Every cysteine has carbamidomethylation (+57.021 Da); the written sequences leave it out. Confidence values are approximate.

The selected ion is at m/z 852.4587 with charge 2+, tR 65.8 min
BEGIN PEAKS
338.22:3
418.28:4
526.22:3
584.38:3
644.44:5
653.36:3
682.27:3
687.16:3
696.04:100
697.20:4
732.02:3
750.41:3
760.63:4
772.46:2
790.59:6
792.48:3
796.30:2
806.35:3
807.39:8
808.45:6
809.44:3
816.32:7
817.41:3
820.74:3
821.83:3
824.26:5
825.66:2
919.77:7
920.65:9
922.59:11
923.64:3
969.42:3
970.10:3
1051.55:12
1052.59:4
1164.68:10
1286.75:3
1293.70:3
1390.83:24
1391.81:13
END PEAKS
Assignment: ALEPELEDYLLTVAK
Reliability: high
Formula: C78H126N16O26
Calculated monoisotopic mass: 1702.9029 Da
Error: -0.0 ppm
Explained intensity: 70%
Protein: Phospholipid-transporting ATPase DRS2 (DRS2, P39524)
Location: 905-919
Cleavage: one end was not made by the enzyme
Peak identities:
BEGIN PEAKS
338.22:3 "n/a"
418.28:4 "y4"
526.22:3 "y9(2+)"
584.38:3 "n/a"
644.44:5 "y6"
653.36:3 "b6"
682.27:3 "n/a"
687.16:3 "n/a"
696.04:100 "y12(2+)"
697.20:4 "n/a"
732.02:3 "n/a"
750.41:3 "n/a"
760.63:4 "y13(2+)"
772.46:2 "n/a"
790.59:6 "n/a"
792.48:3 "n/a"
796.30:2 "n/a"
806.35:3 "n/a"
807.39:8 "y7"
808.45:6 "n/a"
809.44:3 "n/a"
816.32:7 "n/a"
817.41:3 "n/a"
820.74:3 "n/a"
821.83:3 "n/a"
824.26:5 "n/a"
825.66:2 "n/a"
919.77:7 "n/a"
920.65:9 "n/a"
922.59:11 "y8"
923.64:3 "y8+i"
969.42:3 "n/a"
970.10:3 "n/a"
1051.55:12 "y9"
1052.59:4 "y9+i"
1164.68:10 "y10"
1286.75:3 "b11"
1293.70:3 "y11"
1390.83:24 "y12"
1391.81:13 "y12+i"
END PEAKS

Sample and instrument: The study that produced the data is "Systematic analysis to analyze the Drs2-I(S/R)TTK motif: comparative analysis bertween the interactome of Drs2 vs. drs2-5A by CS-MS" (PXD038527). Species sampled: Saccharomyces cerevisiae. The study examines which proteins bind the ISTTK motif in the N-terminal tail of the yeast flippase Drs2. GFP pull-downs after in vivo DSSO crosslinking compare the interactome of Drs2-GFP with that of the drs2-5A-GFP mutant (ISTTK replaced by AAAAA). Experimental condition: material: cells; treatment: DSSO crosslinking 2.5 mM; extract: GFP-Trap pull-down. The peptides come from proteins digested with trypsin. Setup: LTQ Orbitrap Velos, CID. Fragment m/z values are accurate only to about 0.5.